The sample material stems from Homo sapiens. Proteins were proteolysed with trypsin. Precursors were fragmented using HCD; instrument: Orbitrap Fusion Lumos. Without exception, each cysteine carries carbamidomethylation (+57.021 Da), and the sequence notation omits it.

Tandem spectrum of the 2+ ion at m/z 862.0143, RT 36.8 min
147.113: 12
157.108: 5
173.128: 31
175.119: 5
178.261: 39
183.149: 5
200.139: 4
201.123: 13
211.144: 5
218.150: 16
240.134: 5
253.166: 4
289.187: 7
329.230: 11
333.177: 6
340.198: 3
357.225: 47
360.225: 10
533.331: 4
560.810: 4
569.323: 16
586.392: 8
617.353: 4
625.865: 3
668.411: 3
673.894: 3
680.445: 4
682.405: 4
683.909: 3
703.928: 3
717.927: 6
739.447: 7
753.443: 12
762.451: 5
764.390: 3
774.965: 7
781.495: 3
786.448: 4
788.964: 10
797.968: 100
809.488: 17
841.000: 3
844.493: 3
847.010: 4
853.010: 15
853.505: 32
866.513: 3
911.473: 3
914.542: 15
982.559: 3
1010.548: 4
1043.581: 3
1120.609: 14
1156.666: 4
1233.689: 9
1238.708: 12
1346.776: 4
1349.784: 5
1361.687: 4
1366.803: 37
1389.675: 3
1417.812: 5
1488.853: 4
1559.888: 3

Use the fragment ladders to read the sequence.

The precursor sits at m/z 862.0143 with charge 2+, so the neutral mass is 1722.014 Da.

From the C-terminus, the y series, with water plus one proton (19.018) as its origin:
y1 147.113: +128.095 = K
y2 218.150: +71.037 = A
y3 289.187: +71.037 = A
y4 360.225: +71.038 = A
y6 586.392: +226.167 = a gap consistent with L/I + L/I
y ion 914.542: +328.150 = a stretch of undetermined residues
y ion 1043.581: +129.039 = E
y ion 1156.666: +113.085 = L/I
y ion 1366.803: +210.137 = possibly L/I + P
Spacing between the final y ion and MH+: 356.22 = a stretch of undetermined residues

b ions read from the N-terminal end; the starting point is a proton (1.007):
b2 201.123: +200.116 = possibly L/I + S, or T + V
b3 357.225: +156.102 = R
b ion 680.445: +323.220 = a stretch of undetermined residues
b ion 809.488: +129.043 = E
b ion 866.513: +57.025 = G

Joining the ladders at b 866.513 and y 586.392: 271.12 = possibly D + R

These singly charged ions give only part of the sequence: <gap 200.116>R<gap 210.137>LEG<gap 271.12><gap 226.167>AAAK. I and L are not distinguished.

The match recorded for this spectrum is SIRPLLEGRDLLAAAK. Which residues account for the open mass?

SI weighs 200.116, for the gap of 200.116.
PL weighs 210.137, for the gap of 210.137.
RD weighs 271.128, for the gap of 271.12.
LL weighs 226.168, for the gap of 226.167.
Whole peptide: calculated 1722.015 Da, measured 1722.014.

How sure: confident, 99%
Matched peaks: y1 at 147.113, y2 at 218.150, y3 at 289.187, y4 at 360.225, y6 at 586.392, y9 at 914.542, y10 at 1043.581, y11 at 1156.666, y13 at 1366.803, y13(2+) at 683.909, b2 at 201.123, b3 at 357.225, b6 at 680.445, b7 at 809.488, b8 at 866.513, b10(2+) at 569.323, b11(2+) at 625.865, b12(2+) at 682.405, b13(2+) at 717.927, b14(2+) at 753.443, b15(2+) at 788.964, y2-H2O at 200.139, y13-NH3 at 1349.784, b3-NH3 at 340.198, b10-NH3 at 1120.609, b10-NH3(2+) at 560.810, b11-NH3 at 1233.689, b11-NH3(2+) at 617.353, b12-NH3 at 1346.776, b12-NH3(2+) at 673.894, b13-NH3 at 1417.812, b14-NH3 at 1488.853, b15-NH3 at 1559.888, a2 at 173.128, a3 at 329.230, a7 at 781.495, parent-H2O(2+) at 853.010, parent-NH3(2+) at 853.505, int(PL-CO) at 183.149, int(PL) at 211.144